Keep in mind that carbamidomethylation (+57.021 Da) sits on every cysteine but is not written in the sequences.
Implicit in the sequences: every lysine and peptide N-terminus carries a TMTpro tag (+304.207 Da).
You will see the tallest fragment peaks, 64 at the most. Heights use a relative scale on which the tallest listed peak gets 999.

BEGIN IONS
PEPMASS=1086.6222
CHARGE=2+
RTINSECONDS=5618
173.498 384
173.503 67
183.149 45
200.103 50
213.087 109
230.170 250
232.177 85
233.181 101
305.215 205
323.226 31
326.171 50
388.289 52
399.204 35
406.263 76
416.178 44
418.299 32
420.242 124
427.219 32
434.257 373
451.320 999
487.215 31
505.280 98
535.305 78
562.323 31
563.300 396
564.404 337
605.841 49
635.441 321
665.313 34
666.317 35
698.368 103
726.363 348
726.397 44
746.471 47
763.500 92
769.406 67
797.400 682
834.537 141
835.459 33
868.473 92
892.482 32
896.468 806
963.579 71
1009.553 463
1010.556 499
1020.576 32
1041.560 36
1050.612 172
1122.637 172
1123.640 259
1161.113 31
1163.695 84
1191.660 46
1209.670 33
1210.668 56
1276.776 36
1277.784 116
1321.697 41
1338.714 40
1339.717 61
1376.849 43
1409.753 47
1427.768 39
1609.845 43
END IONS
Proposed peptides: {"EEYAVLISEAQAIK": "confident"}
Modifications: only the fixed ones | Molecular formula: C86[13C]14H164N18[15N]4O30 | Theoretical neutral mass: 2171.2335 Da | Mass error: -1.7 ppm | Share of listed intensity explained: 74% | Bond coverage: 13 of 13 | Residues the ladder does not order: none
Annotated peaks: internal-AQ = 200.103; cleaved tag = 305.215; a1 = 406.263; internal-SEAQ = 416.178; b1 = 434.257; y1 = 451.320; a2 = 535.305; b2 = 563.300; y2 = 564.404; y3 = 635.441; a3 = 698.368; b3 = 726.363; y4-NH3 = 746.471; y4 = 763.500; a4 = 769.406; b4 = 797.400; y5 = 834.537; a5 = 868.473; b5 = 896.468; y6 = 963.579; b6 = 1009.553; b6 isotope = 1010.556; y7 = 1050.612; b7 = 1122.637; y8 = 1163.695; b8-H2O = 1191.660; b8 = 1209.670; y9 = 1276.776; b9 = 1338.714; b9 isotope = 1339.717; b10 = 1409.753

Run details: The material is from Rattus norvegicus. Experimental condition: material: whole brain. Digest: trypsin. The spectra come from Orbitrap Fusion, and fragmentation was by HCD.